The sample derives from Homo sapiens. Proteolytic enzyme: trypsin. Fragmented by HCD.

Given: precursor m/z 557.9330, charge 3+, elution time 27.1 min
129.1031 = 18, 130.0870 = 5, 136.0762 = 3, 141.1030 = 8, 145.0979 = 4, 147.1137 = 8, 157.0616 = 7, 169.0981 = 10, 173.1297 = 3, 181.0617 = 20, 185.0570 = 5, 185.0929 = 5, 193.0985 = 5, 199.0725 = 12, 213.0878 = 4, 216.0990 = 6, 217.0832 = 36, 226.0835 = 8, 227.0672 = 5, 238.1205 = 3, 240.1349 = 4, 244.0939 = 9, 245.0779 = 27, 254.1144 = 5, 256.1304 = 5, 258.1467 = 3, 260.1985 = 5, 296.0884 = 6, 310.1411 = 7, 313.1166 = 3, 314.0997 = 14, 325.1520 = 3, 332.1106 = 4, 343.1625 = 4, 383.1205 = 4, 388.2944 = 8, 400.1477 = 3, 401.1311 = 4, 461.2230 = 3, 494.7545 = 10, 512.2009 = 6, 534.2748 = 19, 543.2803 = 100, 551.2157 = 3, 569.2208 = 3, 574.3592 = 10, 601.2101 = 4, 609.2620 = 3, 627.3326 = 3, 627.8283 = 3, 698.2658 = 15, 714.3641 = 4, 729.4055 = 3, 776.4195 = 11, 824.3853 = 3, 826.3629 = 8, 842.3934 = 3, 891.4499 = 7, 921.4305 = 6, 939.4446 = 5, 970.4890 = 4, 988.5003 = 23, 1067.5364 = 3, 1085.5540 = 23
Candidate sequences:
* N(+0.98)ESSPAPPDSDADKLK (0.75)
* NESSPAPPDSDADKLK picked at isotope +1 (0.25)
Either deamidation, or the instrument picked a heavier isotope.
Source protein: Nonsense-mediated mRNA decay factor SMG8 (SMG8, Q8ND04)
Taxon: Homo sapiens
Measured neutral mass: 1670.777 Da
Ion assignments for the leading candidate:
129.1031 = 18 [y1-H2O+], 130.0870 = 5 [y1-NH3+], 136.0762 = 3 [unassigned], 141.1030 = 8 [internal PA-CO], 145.0979 = 4 [unassigned], 147.1137 = 8 [y1+], 157.0616 = 7 [unassigned], 169.0981 = 10 [internal PA], 173.1297 = 3 [unassigned], 181.0617 = 20 [unassigned], 185.0570 = 5 [unassigned], 185.0929 = 5 [internal SP], 193.0985 = 5 [unassigned], 199.0725 = 12 [unassigned], 213.0878 = 4 [internal PD], 216.0990 = 6 [unassigned], 217.0832 = 36 [a2+], 226.0835 = 8 [unassigned], 227.0672 = 5 [b2-H2O+], 238.1205 = 3 [internal SPA-H2O], 240.1349 = 4 [unassigned], 244.0939 = 9 [unassigned], 245.0779 = 27 [b2+], 254.1144 = 5 [unassigned], 256.1304 = 5 [internal SPA], 258.1467 = 3 [unassigned], 260.1985 = 5 [y2+], 296.0884 = 6 [unassigned], 310.1411 = 7 [internal PPD], 313.1166 = 3 [unassigned], 314.0997 = 14 [b3-H2O+], 325.1520 = 3 [unassigned], 332.1106 = 4 [b3+], 343.1625 = 4 [internal SSPA], 383.1205 = 4 [unassigned], 388.2944 = 8 [y3+], 400.1477 = 3 [unassigned], 401.1311 = 4 [b4-H2O+], 461.2230 = 3 [unassigned], 494.7545 = 10 [y9++], 512.2009 = 6 [internal PPDSD], 534.2748 = 19 [y10-H2O++], 543.2803 = 100 [y10++], 551.2157 = 3 [unassigned], 569.2208 = 3 [b6-H2O+], 574.3592 = 10 [y5+], 601.2101 = 4 [internal PDSDAD], 609.2620 = 3 [unassigned], 627.3326 = 3 [unassigned], 627.8283 = 3 [unassigned], 698.2658 = 15 [unassigned], 714.3641 = 4 [y14++], 729.4055 = 3 [unassigned], 776.4195 = 11 [y7+], 824.3853 = 3 [unassigned], 826.3629 = 8 [unassigned], 842.3934 = 3 [unassigned], 891.4499 = 7 [y8+], 921.4305 = 6 [unassigned], 939.4446 = 5 [unassigned], 970.4890 = 4 [y9-H2O+], 988.5003 = 23 [y9+], 1067.5364 = 3 [y10-H2O+], 1085.5540 = 23 [y10+]